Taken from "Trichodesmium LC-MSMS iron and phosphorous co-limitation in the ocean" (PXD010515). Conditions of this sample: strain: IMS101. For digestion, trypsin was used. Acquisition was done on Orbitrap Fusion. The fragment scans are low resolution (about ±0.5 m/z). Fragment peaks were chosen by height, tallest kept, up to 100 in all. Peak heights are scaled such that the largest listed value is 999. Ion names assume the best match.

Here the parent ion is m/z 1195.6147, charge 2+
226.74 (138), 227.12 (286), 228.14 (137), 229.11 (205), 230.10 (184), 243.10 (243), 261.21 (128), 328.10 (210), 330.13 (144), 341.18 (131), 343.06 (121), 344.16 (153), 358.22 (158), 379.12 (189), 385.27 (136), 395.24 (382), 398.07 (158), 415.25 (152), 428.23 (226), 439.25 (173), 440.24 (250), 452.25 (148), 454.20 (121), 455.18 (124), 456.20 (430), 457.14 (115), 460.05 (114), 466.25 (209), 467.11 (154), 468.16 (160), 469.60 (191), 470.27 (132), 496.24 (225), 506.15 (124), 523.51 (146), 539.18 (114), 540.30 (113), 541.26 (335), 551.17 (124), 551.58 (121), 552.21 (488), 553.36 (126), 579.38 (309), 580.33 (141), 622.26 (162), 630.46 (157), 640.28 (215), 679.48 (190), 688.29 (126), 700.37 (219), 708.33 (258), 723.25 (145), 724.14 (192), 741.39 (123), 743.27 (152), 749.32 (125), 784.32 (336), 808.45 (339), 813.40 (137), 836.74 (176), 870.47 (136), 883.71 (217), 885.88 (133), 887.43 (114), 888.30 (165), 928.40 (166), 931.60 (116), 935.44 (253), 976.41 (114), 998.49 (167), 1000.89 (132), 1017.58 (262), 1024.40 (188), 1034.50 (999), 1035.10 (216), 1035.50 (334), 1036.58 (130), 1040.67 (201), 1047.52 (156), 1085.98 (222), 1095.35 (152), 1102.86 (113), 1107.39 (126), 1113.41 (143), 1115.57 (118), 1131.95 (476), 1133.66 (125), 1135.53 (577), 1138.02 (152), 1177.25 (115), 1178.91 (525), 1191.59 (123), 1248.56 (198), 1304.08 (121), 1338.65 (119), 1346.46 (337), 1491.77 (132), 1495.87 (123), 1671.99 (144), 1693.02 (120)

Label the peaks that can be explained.
  395.24 y3
  466.25 y4
  579.38 y5
  808.45 y7
  1034.50 y9
  1135.53 y10
  1248.56 y11
  1491.77 y13
  227.12 b2
  341.18 b3
  452.25 b4-NH3
  552.21 b5-H2O
  1338.65 b12-H2O
  784.32 a7
  580.33 y5 isotope

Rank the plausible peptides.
{"LLNQTQNSQDLTPETQLATFK": 0.99}

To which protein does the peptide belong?
Orc1-like AAA ATPase domain-containing protein (Tery_0152, Q11A27), residues 371 to 391.